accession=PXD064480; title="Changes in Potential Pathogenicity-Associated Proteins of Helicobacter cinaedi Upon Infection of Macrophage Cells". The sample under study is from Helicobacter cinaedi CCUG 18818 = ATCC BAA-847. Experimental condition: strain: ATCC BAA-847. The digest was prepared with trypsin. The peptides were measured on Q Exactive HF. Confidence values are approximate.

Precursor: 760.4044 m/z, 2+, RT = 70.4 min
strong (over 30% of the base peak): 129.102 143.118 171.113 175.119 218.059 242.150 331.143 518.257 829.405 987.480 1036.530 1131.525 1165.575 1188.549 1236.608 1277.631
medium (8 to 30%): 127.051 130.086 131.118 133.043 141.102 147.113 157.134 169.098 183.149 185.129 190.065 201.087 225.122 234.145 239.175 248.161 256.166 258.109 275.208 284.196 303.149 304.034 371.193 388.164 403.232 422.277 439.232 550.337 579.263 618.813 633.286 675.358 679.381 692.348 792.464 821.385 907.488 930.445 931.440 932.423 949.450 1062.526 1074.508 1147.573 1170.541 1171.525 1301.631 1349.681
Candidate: VAIAEEDIEQFKK
Confidence: confident
Modifications: none
Calculated mass: 1518.7930 Da
Precursor error: +0.8 ppm
Explained intensity: 36%
Bond coverage: 11 of 12
Neutral mass: 1518.794 Da
Order not fixed by the main ion series: V1-A2
Explained peaks: 129.10 y1-H2O | 130.09 y1-NH3 | 143.12 a2 | 147.11 y1 | 171.11 b2 | 256.17 internal-AIA | 275.21 y2 | 284.20 b3 | 371.19 internal-IEQ | 422.28 y3 | 550.34 y4 | 618.81 y10++ | 675.36 y11++ | 679.38 y5 | 792.46 y6 | 907.49 y7 | 1036.53 y8 | 1147.57 y9-H2O | 1165.58 y9 | 1236.61 y10 | 1349.68 y11